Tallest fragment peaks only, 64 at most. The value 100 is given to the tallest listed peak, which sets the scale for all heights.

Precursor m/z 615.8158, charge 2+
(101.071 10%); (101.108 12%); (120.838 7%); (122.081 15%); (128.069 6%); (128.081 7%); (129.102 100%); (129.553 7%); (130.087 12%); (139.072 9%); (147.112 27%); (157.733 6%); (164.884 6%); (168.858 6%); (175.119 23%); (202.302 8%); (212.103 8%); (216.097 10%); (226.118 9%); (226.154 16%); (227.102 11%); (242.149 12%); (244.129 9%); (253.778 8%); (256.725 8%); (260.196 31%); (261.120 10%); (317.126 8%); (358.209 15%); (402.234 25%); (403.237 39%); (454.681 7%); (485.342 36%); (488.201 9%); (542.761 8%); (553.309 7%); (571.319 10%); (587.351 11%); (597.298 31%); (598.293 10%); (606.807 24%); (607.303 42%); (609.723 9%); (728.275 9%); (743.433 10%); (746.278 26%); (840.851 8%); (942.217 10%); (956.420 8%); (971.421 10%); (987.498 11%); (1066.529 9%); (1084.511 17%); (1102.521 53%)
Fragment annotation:
ion	m/z
y1	147.112
y2	260.196
y4	485.342
y6	743.433
y8	987.498
y9	1102.521
b2	244.129
b4	488.201
b6	746.278
b8	971.421
b9	1084.511
b9++	542.761
y1-H2O	129.102
y1-NH3	130.087
b2-H2O	226.118
b2-NH3	227.102
b6-H2O	728.275
a1	101.108
p-H2O++	606.807
p-NH3++	607.303
int PK	226.154
Likeliest peptide: KDEDEEPKLK (99%)
Theoretical neutral mass: 1229.6139 Da
Share of listed intensity explained: 56%
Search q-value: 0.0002
Measured neutral mass: 1229.617 Da
Residues whose order the peaks leave open: E3-D4, P7-K8

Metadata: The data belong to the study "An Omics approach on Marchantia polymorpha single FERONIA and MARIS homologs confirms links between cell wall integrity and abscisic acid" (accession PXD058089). The specimen is from Marchantia polymorpha. Sample details: run type: fraction series; material: thallus with rhizoids; pooled conditions: Tak-1, Tak-2, Mpfer-1, Mpmri-1; extract: strong cation exchange fractionation; fraction: SCX fraction 6. Enzymatic digestion was performed using trypsin. Recorded with HCD fragmentation (instrument: Q Exactive Plus).